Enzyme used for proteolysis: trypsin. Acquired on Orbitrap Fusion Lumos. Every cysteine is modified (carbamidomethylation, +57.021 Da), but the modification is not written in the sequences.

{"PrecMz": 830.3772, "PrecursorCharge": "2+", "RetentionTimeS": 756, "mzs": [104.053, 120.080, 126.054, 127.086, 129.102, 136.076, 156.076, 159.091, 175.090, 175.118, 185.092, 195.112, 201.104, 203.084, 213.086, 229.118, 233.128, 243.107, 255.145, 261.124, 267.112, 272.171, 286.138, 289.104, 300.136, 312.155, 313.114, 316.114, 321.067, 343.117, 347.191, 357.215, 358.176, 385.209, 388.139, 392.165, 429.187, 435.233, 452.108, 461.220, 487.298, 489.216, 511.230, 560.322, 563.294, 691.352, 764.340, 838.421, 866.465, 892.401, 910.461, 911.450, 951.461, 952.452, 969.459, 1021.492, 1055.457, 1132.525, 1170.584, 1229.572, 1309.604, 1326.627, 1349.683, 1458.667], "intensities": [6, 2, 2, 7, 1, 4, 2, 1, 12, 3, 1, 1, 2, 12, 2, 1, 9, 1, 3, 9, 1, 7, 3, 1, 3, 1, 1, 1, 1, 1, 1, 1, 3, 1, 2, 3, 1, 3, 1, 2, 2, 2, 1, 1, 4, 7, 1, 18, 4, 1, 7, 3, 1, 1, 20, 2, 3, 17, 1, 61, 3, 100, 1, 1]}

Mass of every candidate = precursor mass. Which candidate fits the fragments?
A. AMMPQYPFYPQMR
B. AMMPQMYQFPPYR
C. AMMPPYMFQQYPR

AMMPPYMFQQYPR, choice C. Count of matched b and y ions: 4 for A, 5 for B and 11 for C.

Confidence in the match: 0.99
Annotated peaks: 175.118 (y1); 272.171 (y2); 435.233 (y3); 563.294 (y4); 691.352 (y5); 838.421 (y6); 969.459 (y7); 1132.525 (y8); 1229.572 (y9); 1326.627 (y10); 203.084 (b2); 255.145 (y2-NH3); 1309.604 (y10-NH3); 316.114 (b3-H2O); 175.090 (a2); 195.112 (int. PP); 233.128 (int. PY-CO); 261.124 (int. PY); 358.176 (int. PPY); 392.165 (int. PYM); 489.216 (int. MPPY); 764.340 (int. PPYMFQ); 104.053 (Imm-M); 120.080 (Imm-F); 136.076 (Imm-Y)